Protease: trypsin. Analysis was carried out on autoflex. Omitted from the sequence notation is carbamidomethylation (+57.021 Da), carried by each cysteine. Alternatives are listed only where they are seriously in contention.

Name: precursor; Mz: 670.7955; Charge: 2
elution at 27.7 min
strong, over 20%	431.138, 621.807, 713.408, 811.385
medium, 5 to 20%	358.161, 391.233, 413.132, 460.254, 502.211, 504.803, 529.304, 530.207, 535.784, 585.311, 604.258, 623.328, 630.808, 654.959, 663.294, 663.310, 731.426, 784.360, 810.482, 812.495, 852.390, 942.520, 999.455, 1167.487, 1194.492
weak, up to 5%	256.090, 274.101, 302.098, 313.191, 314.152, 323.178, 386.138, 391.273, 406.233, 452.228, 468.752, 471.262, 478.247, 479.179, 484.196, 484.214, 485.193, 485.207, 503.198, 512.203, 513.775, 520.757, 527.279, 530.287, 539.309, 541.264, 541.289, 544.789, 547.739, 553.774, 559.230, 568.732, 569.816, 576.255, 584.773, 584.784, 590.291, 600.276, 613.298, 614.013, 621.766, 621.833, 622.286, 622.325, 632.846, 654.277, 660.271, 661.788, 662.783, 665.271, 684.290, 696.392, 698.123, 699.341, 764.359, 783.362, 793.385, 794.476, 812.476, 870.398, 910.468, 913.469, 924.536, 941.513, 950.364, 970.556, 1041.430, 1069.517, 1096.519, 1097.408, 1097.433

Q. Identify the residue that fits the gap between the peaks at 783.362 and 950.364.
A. Gap: 167.002 | Match: serine (S) with phosphorylation | Residue mass: 166.998

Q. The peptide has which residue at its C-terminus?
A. Lysine, written K.

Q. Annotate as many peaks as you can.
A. 391.23 -> y3 +PFK | 811.39 -> y6 +PRS(+79.97) | 584.77 -> y9++ +EEV | 302.10 -> b3 +GDE | 431.14 -> b4 +E | 530.21 -> b5 +V | 783.36 -> b7 +PR | 950.36 -> b8 +S(+79.97) | 1194.49 -> b10 +PF | 460.25 -> y4-H3PO4 | 713.41 -> y6-H3PO4 | 812.48 -> y7-H3PO4 | 941.51 -> y8-H3PO4 | 471.26 -> y8-H3PO4++ | 535.78 -> y9-H3PO4++ | 576.26 -> y9-NH3++ | 413.13 -> b4-H2O | 512.20 -> b5-H2O | 852.39 -> b8-H3PO4 | 274.10 -> a3 | 502.21 -> a5 | 621.81 -> prec-H3PO4++ | 661.79 -> prec-H2O++ | 358.16 -> int. EEV

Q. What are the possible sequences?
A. GDEEVPRS(+79.97)PFK, almost certain, 99%

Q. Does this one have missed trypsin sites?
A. Count: 1. Location: after R7.